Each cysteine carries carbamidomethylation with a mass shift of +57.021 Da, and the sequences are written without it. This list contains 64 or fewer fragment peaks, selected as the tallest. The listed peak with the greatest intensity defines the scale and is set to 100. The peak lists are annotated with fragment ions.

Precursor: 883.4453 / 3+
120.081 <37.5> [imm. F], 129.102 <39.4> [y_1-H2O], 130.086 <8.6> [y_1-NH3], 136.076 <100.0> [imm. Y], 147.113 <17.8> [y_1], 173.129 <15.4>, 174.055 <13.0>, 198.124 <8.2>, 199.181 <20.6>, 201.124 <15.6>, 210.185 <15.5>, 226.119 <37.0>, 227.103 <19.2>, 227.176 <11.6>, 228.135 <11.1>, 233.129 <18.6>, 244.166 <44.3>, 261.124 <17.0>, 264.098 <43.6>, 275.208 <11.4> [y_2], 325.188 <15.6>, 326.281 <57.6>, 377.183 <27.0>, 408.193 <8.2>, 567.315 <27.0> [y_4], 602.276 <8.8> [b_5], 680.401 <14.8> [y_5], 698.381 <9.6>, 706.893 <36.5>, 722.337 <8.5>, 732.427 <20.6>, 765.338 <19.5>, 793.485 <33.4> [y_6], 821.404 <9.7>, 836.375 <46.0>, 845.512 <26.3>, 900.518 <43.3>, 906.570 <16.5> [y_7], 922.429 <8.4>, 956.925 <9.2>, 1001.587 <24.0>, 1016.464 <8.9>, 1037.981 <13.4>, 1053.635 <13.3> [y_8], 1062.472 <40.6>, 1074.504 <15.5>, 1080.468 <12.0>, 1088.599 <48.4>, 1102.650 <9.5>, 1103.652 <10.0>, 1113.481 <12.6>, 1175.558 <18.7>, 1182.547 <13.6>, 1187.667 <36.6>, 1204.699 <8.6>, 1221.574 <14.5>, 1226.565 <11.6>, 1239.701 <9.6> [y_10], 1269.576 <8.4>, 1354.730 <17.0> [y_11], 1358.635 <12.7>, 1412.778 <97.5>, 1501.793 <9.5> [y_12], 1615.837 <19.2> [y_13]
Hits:
- [Acetyl]-STNKENMSVNFDDAFILIYEKK | strong, 90%
Modified residues: acetylation on the N-terminus | Molecular formula: C118H182N28O39S | Order taken from the database: S1-E5, N6-V9, D13-A14, Y19-E20

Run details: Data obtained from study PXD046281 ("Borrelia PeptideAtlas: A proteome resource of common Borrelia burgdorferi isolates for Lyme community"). The sample was prepared from Borreliella burgdorferi. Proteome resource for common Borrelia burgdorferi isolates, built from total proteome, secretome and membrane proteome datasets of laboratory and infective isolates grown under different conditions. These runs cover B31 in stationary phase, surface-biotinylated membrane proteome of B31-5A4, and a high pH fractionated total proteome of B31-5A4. Recorded for this sample: run type: fraction series; strain: B31-5A4; extract: total proteome, high pH reversed-phase fractionation; fraction: fraction 12.